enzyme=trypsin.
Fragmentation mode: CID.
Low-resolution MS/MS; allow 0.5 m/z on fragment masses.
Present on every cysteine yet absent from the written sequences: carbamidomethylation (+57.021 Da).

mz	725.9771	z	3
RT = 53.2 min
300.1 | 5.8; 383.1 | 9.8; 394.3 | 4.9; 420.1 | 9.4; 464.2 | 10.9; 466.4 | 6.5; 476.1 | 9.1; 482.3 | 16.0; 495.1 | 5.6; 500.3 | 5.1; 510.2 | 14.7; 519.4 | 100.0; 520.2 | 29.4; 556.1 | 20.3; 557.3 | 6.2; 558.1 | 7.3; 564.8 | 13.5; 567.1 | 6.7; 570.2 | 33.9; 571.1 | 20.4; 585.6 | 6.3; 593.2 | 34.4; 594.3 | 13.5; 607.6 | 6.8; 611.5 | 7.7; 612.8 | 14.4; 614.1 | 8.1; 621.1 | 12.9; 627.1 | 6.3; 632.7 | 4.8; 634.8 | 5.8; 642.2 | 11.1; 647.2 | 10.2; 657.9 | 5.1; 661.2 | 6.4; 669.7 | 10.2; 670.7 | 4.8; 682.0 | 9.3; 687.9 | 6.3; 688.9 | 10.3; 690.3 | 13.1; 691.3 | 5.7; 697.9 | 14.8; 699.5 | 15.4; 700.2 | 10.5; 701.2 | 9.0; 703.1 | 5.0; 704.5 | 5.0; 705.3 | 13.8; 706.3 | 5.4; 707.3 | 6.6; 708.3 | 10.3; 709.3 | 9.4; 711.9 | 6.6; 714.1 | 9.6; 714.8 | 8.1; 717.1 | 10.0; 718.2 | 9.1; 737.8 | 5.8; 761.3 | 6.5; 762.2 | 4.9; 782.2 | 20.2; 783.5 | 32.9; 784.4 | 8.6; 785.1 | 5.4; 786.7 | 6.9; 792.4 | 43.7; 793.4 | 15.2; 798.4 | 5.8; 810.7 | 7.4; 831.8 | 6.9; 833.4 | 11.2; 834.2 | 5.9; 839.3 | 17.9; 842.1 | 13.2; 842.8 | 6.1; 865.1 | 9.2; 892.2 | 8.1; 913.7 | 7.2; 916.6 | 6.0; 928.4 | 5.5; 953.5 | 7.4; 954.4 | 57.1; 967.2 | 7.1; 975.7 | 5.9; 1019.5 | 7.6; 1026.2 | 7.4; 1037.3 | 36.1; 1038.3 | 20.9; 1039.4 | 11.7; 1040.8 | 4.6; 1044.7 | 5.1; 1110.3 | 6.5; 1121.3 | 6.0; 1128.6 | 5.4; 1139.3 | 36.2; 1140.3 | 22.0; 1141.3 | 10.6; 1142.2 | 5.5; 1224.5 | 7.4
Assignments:
| m/z | ion |
|---|---|
| 614.1 | y5 |
| 839.3 | y8 |
| 420.1 | y8++ |
| 1037.3 | y10 |
| 519.4 | y10++ |
| 632.7 | y12++ |
| 792.4 | y15++ |
| 842.1 | y16++ |
| 593.2 | b5 |
| 1026.2 | b9 |
| 1139.3 | b10 |
| 570.2 | b10++ |
| 669.7 | b12++ |
| 892.2 | b17++ |
| 476.1 | b4-H2O |
| 1121.3 | b10-H2O |
| 688.9 | b13-H2O++ |
| 697.9 | b13++ or y13-NH3++ |
| 782.2 | y7 or b15++ |
| 594.3 | b5 isotope |
| 1038.3 | y10 isotope |
| 1140.3 | b10 isotope |
Ranking: {"ADFCVGDM[+15.9949]NLPTGPAGYSCK": 0.99}
Modified residues: oxidation on M8 | Molecular formula: C91H138N24O32S3 | Mass error: +1.1 ppm | Matched intensity: 39% | Observed mass: 2174.909 Da | Termini: one end was not made by the enzyme | Order not fixed by the main ion series: A1-C4, G6-M8, P11-T12, G13-A15, G16-Y17, S18-K20